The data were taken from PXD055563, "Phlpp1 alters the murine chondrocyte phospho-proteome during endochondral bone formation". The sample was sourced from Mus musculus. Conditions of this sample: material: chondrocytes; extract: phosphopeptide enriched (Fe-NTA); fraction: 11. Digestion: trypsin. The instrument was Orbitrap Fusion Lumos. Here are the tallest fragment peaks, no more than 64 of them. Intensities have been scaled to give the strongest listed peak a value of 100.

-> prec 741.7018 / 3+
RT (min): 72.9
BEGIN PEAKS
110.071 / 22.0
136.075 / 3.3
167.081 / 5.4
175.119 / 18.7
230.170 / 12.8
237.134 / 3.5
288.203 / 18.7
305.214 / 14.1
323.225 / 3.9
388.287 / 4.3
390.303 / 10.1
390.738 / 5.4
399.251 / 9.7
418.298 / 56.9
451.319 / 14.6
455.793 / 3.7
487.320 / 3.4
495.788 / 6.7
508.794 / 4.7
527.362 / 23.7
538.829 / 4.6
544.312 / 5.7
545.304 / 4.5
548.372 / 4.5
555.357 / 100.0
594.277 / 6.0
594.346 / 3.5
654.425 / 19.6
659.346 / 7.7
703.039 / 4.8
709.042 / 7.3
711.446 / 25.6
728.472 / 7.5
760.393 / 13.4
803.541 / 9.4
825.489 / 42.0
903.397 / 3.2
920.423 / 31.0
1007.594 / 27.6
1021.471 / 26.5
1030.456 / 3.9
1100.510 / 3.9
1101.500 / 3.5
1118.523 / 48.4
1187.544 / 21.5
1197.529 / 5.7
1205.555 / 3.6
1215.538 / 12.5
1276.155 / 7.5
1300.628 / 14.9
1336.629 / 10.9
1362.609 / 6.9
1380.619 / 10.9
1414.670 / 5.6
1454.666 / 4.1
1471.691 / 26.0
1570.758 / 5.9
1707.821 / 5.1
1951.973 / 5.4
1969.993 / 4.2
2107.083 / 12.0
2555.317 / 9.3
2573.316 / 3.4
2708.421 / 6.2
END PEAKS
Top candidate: [TMTpro]-LHVGNIS[Phospho]PTC[Carbamidomethyl]TNQELR, probability 0.99
Modifications: a TMTpro tag on the N-terminus, phosphorylation on S7 and carbamidomethylation on C10
Share of listed intensity explained: 73%
Cleavages seen: 13 of 15
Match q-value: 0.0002
Measured neutral mass: 2222.084 Da
Interpreted peaks:
175.12 → y1
288.20 → y2
545.30 → y4
659.35 → y5
760.39 → y6
920.42 → y7
1021.47 → y8
1118.52 → y9
903.40 → y15++
418.30 → b1
555.36 → b2
654.43 → b3
711.45 → b4
825.49 → b5
1100.51 → y9-H2O
1101.50 → y9-NH3
1187.54 → y10-H3PO4
594.28 → y10-H3PO4++
1300.63 → y11-H3PO4
1414.67 → y12-H3PO4
1471.69 → y13-H3PO4
1570.76 → y14-H3PO4
1707.82 → y15-H3PO4
1007.59 → b7-H3PO4
390.30 → a1
527.36 → a2
709.04 → prec-H3PO4+++
237.13 → int. HV
110.07 → imm. H
305.21 → tag ion